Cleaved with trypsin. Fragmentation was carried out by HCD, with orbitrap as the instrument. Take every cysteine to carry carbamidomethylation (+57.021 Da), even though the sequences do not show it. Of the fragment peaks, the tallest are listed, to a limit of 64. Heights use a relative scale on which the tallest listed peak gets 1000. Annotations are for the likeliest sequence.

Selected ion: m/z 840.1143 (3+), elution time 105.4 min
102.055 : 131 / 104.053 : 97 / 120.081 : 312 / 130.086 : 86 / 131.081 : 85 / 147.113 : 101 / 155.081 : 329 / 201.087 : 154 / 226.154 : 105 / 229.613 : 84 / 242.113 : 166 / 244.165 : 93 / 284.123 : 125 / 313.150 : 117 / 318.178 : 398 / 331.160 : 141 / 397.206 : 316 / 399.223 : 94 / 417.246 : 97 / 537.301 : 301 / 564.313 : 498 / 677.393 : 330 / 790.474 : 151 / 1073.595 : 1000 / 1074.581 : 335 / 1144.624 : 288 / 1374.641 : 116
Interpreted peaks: 147.113 [y1+ +K]; 318.178 [y3+ +NG]; 417.246 [y4+ +V]; 564.313 [y5+ +F]; 677.393 [y6+ +I]; 790.474 [y7+ +L]; 1073.595 [y10+ +PGE]; 537.301 [y10++]; 1144.624 [y11+ +A]; 331.160 [b4+]; 130.086 [y1-NH3+]; 242.113 [b3-H2O+]; 313.150 [b4-H2O+]; 131.081 [a2+]; 155.081 [PG internal]; 201.087 [AE internal]; 284.123 [PGE internal]; 397.206 [PGEL internal]; 102.055 [E immonium]; 104.053 [M immonium]; 120.081 [F immonium]
Putative peptide: ASTAMLGSLLAGTAEAPGELIFVNGK, probability 0.90
Mods: none | Calculated mass: 2517.3149 Da | Precursor mass error: +2.5 ppm | Matched intensity: 86% | Cleavages seen: 9 of 25 | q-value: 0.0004